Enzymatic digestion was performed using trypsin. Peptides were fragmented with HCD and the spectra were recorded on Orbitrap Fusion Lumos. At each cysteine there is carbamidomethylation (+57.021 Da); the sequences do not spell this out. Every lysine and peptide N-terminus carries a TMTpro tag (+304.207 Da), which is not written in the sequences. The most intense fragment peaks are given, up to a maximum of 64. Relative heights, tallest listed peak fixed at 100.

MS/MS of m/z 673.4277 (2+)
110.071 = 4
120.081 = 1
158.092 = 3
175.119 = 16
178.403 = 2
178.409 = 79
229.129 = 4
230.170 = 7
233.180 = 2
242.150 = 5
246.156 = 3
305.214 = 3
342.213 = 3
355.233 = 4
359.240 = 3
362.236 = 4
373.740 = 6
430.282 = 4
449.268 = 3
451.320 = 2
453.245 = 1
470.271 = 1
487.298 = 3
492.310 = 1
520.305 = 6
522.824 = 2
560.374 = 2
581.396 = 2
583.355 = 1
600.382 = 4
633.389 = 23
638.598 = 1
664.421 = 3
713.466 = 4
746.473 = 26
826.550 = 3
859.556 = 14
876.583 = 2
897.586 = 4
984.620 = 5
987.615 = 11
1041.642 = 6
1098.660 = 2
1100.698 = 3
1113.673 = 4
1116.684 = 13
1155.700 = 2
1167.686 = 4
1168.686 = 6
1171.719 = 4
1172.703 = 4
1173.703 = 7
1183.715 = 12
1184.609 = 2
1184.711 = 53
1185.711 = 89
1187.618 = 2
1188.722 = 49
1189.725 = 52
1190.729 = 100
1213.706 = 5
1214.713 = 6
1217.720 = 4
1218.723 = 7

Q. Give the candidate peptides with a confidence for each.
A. GSALILQLAR - firm

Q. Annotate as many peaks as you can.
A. 158.092: y1-NH3, 175.119: y1, 229.129: y2-NH3, 246.156: y2, 305.214: intact tag, 342.213: y3-NH3, 355.233: ILQ internal, 359.240: y3, 362.236: b1, 449.268: b2, 470.271: y4-NH3, 487.298: y4, 492.310: a3, 520.305: b3, 583.355: y5-NH3, 600.382: y5, 633.389: b4, 664.421: parent-H2O 2+, 713.466: y6, 746.473: b5, 826.550: y7, 859.556: b6, 897.586: y8, 984.620: y9, 987.615: b7, 1100.698: b8